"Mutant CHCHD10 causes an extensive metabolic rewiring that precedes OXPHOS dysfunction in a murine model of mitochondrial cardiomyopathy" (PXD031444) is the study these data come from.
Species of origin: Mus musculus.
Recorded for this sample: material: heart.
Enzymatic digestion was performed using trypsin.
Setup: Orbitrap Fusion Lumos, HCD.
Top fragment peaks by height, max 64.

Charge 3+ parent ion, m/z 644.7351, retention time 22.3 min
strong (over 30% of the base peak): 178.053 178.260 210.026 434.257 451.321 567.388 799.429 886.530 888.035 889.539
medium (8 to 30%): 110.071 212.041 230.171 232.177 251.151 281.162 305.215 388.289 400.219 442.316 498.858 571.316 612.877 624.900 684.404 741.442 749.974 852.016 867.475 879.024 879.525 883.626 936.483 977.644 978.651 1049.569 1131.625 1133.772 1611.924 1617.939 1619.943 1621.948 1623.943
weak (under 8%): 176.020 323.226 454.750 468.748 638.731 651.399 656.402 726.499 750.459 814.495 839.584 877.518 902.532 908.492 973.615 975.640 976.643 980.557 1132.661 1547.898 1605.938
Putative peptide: (tmtpro)-EHIDHIK(tmtpro)K(tmtpro), probability 99%
Chemical formula: C69[13C]21H149N17[15N]6O22
Calculated monoisotopic mass: 1931.1774 Da
Error: +3.1 ppm
Share of listed intensity explained: 34%
Bond coverage: 7 of 7
From protein: Caveolae-associated protein 4 (Cavin4, A2AMM0)
Organism: Mus musculus
Precursor neutral mass: 1931.183 Da
Stretches of unproven order: none
Peak labels:
110.071: immonium H
305.215: whole tag
400.219: b4++
434.257: b1
442.316: y2++
451.321: y1
468.748: b5++
498.858: y3++
567.388: y4++
571.316: b2
624.900: y5++
638.731: precursor-H2O+++
656.402: a3
684.404: b3
741.442: b7++
749.974: y7++
799.429: b4
883.626: y2
908.492: a5
936.483: b5
1049.569: b6
1133.772: y4